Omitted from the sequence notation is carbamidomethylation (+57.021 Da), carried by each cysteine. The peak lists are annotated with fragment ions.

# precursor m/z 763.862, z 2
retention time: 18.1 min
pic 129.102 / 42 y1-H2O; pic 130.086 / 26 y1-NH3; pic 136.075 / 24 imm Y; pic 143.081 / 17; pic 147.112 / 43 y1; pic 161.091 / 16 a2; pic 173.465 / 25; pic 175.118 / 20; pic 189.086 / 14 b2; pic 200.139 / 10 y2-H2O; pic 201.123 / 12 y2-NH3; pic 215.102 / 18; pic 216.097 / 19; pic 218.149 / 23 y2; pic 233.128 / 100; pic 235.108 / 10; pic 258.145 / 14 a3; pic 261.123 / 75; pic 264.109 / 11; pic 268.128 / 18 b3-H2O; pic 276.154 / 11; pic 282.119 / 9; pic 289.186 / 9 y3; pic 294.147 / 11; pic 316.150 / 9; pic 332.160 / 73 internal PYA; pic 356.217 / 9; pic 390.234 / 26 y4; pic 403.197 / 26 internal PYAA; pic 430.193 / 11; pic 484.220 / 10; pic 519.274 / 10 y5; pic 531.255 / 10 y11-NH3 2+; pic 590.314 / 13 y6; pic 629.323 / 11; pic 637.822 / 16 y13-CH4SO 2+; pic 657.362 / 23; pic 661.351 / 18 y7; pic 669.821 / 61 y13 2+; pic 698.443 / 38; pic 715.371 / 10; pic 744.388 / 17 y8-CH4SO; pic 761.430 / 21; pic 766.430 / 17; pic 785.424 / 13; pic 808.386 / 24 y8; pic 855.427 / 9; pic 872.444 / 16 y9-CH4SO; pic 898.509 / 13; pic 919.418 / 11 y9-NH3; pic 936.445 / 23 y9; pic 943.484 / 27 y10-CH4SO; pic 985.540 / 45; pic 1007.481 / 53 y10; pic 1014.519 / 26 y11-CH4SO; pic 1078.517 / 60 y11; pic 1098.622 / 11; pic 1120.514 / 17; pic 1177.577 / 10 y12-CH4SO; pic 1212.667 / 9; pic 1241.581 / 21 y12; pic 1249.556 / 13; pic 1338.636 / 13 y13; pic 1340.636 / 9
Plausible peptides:
#1 STPYAAQM[+15.9949]AAETAAK [secure]
Formula: C64H103N17O24S
Monoisotopic mass: 1525.7083 Da
Matched intensity: 56%
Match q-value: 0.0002
Neutral mass: 1525.709 Da
Likely also present: VDTNISIRPAGQEK/2 at m/z 764.41, with b2 215.102, y2 276.154, b3 316.150, b4 430.193, y6 629.323, y7 785.424, y8 898.509, y9 985.540, y10 1098.622, y11 1212.667

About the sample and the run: The peptides come from proteins digested with trypsin. Instrument: Orbitrap Fusion (fragmentation by HCD).